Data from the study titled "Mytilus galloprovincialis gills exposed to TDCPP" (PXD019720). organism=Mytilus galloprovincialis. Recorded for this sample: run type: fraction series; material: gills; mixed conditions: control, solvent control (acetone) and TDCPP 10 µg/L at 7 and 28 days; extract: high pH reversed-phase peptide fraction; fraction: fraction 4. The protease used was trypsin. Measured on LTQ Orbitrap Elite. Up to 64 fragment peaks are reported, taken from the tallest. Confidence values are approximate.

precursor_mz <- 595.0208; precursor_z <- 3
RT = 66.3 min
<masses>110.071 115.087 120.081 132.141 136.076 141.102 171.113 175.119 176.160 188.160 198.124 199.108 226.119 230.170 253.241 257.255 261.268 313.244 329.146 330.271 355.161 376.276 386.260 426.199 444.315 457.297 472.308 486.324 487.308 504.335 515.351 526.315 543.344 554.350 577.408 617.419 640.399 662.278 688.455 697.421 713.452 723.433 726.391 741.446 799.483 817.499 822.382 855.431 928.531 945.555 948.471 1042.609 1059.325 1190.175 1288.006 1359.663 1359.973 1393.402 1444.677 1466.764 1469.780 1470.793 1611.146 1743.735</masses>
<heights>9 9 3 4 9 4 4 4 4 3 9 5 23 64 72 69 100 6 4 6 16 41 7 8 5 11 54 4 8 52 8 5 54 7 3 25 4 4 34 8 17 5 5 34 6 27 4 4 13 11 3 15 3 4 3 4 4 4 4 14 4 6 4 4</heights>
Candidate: NK(+229.16)APTPQEAIQK(+229.16), probability 99%
Monoisotopic mass: 1782.0405 Da | Protein: Charged multivesicular body protein 4 (MGAL_10B035934, A0A8B6C563) | Position in protein: 16-27 | Organism: Mytilus galloprovincialis | Neutral mass: 1782.041 Da
Annotation: {"171.113": "internal PT-CO", "198.124": "internal PQ-CO", "199.108": "internal PT", "226.119": "internal PQ", "230.170": "intact tag", "329.146": "internal QEA", "355.161": "internal PQE", "376.276": "y1", "426.199": "internal PQEA", "444.315": "a2", "472.308": "b2", "486.324": "y2-H2O", "487.308": "y2-NH3", "504.335": "y2", "515.351": "a3", "526.315": "b3-NH3", "543.344": "b3", "617.419": "y3", "640.399": "b4", "688.455": "y4", "713.452": "a5", "723.433": "b5-H2O", "741.446": "b5", "799.483": "y5-H2O", "817.499": "y5", "928.531": "y6-NH3", "945.555": "y6", "1042.609": "y7"}